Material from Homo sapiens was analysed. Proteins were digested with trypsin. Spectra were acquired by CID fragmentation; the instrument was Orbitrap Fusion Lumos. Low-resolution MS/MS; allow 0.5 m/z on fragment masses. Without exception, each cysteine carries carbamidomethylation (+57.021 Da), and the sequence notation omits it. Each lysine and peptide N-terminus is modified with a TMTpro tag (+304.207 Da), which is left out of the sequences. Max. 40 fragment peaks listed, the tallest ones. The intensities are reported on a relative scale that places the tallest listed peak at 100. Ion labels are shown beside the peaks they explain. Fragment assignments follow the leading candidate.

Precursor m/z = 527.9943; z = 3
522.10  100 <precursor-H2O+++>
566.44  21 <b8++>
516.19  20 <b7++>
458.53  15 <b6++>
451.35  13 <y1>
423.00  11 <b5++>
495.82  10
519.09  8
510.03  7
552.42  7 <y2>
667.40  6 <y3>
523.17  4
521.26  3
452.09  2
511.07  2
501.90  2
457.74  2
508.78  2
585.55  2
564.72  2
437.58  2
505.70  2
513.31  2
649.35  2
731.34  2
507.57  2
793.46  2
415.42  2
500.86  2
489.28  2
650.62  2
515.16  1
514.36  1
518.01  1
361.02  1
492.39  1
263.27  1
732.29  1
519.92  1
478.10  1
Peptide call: LALELADTK, 99%
Mods: only the fixed ones; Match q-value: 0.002; Protein: Progesterone-induced-blocking factor 1 (PIBF1, Q8WXW3); Taxon: Homo sapiens; Residues whose order the peaks leave open: L1-L5